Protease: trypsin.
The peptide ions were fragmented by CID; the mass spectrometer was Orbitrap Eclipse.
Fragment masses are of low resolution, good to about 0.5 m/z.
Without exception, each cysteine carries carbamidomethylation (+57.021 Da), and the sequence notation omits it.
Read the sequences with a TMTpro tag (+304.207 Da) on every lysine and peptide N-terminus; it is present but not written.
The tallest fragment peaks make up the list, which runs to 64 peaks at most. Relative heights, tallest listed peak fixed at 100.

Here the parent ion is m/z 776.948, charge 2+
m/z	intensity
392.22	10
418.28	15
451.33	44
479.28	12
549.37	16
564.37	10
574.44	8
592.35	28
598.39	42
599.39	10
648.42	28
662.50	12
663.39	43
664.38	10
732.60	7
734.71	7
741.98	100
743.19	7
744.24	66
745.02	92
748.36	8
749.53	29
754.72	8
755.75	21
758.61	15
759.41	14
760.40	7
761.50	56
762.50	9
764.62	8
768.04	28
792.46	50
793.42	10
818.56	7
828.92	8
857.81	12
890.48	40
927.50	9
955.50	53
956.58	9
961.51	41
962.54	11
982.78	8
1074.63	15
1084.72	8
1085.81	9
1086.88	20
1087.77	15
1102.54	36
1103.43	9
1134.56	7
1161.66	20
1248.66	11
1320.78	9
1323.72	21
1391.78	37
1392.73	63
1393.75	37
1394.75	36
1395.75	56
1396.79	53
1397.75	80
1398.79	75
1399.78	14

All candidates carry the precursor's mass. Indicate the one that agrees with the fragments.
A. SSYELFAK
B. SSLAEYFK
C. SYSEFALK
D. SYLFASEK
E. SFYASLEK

B fits best.

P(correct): 99%
Fragment matches:
- 451.33: y1
- 598.39: y2
- 761.50: y3
- 890.48: y4
- 961.51: y5
- 1074.63: y6
- 1161.66: y7
- 392.22: b1
- 479.28: b2
- 592.35: b3
- 663.39: b4
- 792.46: b5
- 955.50: b6
- 1102.54: b7
- 574.44: b3-18
- 1084.72: b7-18
- 564.37: a3
- 927.50: a6
- 768.04: prec-18^2
- 599.39: y2 isotope
- 664.38: b4 isotope
- 762.50: y3 isotope
- 793.42: b5 isotope
- 956.58: b6 isotope
- 962.54: y5 isotope
- 1103.43: b7 isotope